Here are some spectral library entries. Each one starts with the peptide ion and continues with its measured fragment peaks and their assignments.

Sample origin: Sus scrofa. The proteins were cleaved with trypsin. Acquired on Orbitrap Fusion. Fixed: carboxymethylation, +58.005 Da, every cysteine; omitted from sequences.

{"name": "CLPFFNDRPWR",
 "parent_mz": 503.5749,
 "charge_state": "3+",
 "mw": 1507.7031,
 "masses": [134.028,136.077,145.099,162.024,173.498,175.121,199.183,201.126,202.092,217.136,229.103,245.131,247.114,267.154,275.110,307.683,411.681,412.213,412.548,422.221,458.257,463.196,495.755,561.782,569.289,597.329,609.308,614.361,617.817,621.273,826.404,930.464,973.466,1006.562,1032.510,1060.509,1061.534,1077.540,1078.524,1120.540],
 "heights": [9,9,5,8,16,17,3,3,8,24,6,13,100,4,5,21,6,7,11,5,15,7,29,3,54,5,7,10,95,9,10,5,11,4,5,4,3,4,4,8],
 "ion": ["a1","","","","","y1","","","","int. PF-CO","","int. PF","a2","","b2","y4²⁺","","y9³⁺","","y6²⁺","y3","","y7²⁺","","y8²⁺","y4-NH3","y9-NH3²⁺","y4","y9²⁺","int. PFFND","y6-NH3","","y7-NH3","","","","","","","y8-NH3"]}
Chance of being right: 99%